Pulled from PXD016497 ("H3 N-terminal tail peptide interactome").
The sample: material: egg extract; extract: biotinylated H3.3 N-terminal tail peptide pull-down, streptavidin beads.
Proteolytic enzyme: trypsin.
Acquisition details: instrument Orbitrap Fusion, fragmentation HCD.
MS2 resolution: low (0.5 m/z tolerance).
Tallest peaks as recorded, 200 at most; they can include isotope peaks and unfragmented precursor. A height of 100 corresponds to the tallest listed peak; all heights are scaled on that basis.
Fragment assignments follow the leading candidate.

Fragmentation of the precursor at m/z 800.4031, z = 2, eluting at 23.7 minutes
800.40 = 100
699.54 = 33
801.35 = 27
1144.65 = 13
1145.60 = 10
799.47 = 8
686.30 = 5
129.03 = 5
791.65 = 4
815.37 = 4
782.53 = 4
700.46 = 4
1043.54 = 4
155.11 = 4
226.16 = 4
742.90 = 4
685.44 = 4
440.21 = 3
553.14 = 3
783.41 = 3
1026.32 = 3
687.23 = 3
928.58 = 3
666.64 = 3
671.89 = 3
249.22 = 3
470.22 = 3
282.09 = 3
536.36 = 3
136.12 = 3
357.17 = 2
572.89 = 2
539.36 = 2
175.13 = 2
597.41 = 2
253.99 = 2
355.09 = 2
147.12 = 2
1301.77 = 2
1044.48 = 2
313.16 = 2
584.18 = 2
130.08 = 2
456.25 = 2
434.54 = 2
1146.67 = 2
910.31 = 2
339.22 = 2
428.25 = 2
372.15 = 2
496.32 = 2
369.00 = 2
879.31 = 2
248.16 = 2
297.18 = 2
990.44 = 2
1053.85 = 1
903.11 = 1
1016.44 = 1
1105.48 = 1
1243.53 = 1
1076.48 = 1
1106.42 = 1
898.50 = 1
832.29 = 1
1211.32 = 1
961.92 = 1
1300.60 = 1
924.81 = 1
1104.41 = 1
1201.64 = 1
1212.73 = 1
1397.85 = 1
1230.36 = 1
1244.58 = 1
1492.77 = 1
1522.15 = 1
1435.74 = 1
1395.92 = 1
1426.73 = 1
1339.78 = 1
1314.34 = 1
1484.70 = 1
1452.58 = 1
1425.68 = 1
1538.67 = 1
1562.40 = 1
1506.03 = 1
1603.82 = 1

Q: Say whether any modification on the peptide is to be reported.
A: No reportable modification.

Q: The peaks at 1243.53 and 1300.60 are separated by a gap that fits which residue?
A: Measured gap 57.07 versus residue mass 57.02: a match to glycine (G).

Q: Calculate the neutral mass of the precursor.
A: 1598.792 Da, found by subtracting 1.00728 from the m/z and multiplying the difference by 2.

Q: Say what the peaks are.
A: 147.12: y1, 372.15: y3, 686.30: y6, 815.37: y7, 928.58: y8, 1043.54: y9, 1144.65: y10, 572.89: y10^2+, 1243.53: y11, 1300.60: y12, 1397.85: y13, 699.54: y13^2+, 742.90: y14^2+, 357.17: b4, 456.25: b5, 129.03: y1-H2O, 355.09: y3-NH3, 597.41: y5-H2O, 282.09: b3-H2O, 339.22: b4-H2O, 539.36: b6-H2O, 1435.74: b14-H2O, 175.13: a2, 428.25: a5, 791.65: parent-H2O^2+, 1044.48: y9 isotope, 1145.60: y10 isotope, 1244.58: y11 isotope

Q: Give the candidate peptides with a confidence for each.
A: DSPGVTDLEASRPQK - 99%

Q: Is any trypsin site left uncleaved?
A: There are none.

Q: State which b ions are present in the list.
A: b4 and b5.

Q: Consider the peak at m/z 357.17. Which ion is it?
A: The annotation at m/z 357.17 is b4, which stands for the first 4 residues (DSPG), charge 1+.